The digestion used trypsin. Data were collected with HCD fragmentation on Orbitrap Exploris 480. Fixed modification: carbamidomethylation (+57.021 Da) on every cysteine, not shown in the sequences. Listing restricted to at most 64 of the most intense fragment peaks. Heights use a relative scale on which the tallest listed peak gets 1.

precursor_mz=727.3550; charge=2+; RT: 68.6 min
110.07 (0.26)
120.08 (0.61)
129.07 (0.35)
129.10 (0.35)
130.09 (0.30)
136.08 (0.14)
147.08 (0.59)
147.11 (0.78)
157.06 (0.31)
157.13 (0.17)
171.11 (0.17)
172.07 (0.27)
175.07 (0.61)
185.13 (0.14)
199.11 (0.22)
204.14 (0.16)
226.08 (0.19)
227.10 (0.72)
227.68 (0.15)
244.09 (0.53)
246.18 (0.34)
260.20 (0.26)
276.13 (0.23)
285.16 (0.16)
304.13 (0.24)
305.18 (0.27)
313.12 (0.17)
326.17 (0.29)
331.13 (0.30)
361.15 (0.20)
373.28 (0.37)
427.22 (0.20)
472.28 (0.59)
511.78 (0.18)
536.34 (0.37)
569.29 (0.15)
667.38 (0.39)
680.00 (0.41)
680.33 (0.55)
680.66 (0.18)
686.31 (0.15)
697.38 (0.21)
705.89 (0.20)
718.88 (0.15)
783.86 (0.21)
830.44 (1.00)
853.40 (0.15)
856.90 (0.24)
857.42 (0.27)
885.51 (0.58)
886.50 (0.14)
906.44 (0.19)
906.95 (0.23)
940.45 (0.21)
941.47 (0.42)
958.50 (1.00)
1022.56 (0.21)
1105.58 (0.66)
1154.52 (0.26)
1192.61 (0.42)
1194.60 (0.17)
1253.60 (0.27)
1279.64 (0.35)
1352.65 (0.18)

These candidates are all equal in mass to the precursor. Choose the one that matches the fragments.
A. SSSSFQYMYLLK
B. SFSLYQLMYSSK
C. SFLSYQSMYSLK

A.

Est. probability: 99%
Assigned peaks:
m/z 147.11: y1 +K
m/z 260.20: y2 +L
m/z 373.28: y3 +L
m/z 536.34: y4 +Y
m/z 667.38: y5 +M
m/z 830.44: y6 +Y
m/z 958.50: y7 +Q
m/z 1105.58: y8 +F
m/z 1192.61: y9 +S
m/z 1279.64: y10 +S
m/z 175.07: b2 +SS
m/z 129.10: y1-18
m/z 130.09: y1-17
m/z 941.47: y7-17
m/z 157.06: b2-18
m/z 244.09: b3-18
m/z 331.13: b4-18
m/z 147.08: a2
m/z 276.13: FQ internal
m/z 120.08: imm. F
m/z 136.08: imm. Y